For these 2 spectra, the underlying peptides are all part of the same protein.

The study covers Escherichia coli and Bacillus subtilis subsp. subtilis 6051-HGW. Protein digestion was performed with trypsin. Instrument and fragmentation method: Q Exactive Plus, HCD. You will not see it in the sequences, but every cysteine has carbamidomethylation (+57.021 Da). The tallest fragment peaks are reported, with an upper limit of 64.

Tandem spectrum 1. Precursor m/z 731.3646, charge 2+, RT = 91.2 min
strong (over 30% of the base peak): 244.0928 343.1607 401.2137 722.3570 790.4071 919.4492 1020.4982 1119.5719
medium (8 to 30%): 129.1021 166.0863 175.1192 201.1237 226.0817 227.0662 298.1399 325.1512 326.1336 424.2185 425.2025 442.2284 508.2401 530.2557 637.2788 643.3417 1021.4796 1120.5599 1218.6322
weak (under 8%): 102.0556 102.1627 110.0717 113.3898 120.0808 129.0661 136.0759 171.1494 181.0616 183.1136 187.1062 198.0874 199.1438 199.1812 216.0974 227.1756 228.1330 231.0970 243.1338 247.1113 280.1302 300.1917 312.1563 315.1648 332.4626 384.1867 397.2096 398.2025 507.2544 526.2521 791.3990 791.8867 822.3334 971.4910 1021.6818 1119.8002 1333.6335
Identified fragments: 175.1192 -> y1 | 401.2137 -> y3 | 530.2557 -> y4 | 643.3417 -> y5 | 790.4071 -> y6 | 919.4492 -> y7 | 1020.4982 -> y8 | 1119.5719 -> y9 | 1218.6322 -> y10 | 244.0928 -> b2 | 343.1607 -> b3 | 442.2284 -> b4 | 384.1867 -> y3-NH3 | 226.0817 -> b2-H2O | 227.0662 -> b2-NH3 | 325.1512 -> b3-H2O | 326.1336 -> b3-NH3 | 424.2185 -> b4-H2O | 425.2025 -> b4-NH3 | 526.2521 -> b5-NH3 | 216.0974 -> a2 | 315.1648 -> a3 | 722.3570 -> p-H2O++ | 171.1494 -> VV-CO internal | 183.1136 -> VT-H2O internal | 199.1438 -> VV internal | 201.1237 -> VT internal | 231.0970 -> TE internal | 243.1338 -> LE internal | 300.1917 -> VVT internal | 102.0556 -> imm(E) | 120.0808 -> imm(F)
Proposed sequence: QDVVTEFLEPER, 0.99

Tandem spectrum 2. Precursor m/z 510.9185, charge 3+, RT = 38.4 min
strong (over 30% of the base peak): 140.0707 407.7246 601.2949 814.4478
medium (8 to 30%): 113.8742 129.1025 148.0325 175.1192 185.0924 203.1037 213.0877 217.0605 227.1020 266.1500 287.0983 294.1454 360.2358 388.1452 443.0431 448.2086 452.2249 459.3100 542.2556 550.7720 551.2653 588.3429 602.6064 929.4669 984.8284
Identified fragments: 175.1192 -> y1 | 360.2358 -> y3 | 459.3100 -> y4 | 588.3429 -> y5 | 814.4478 -> y7 | 407.7246 -> y7++ | 929.4669 -> y8 | 550.7720 -> y10++ | 601.2949 -> y11++ | 542.2556 -> y10-NH3++ | 213.0877 -> b2-H2O | 203.1037 -> a2 | 227.1020 -> PE internal | 287.0983 -> GND internal | 388.1452 -> TGND internal
Proposed sequence: ETVTGNDPEEVGKR, 0.99

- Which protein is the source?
  Porphobilinogen deaminase (hemC, P16616, Bacillus subtilis).

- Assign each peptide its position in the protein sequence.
  QDVVTEFLEPER (180-191), ETVTGNDPEEVGKR (275-288).

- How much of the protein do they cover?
  Covered: 26 of 314 residues = 8%.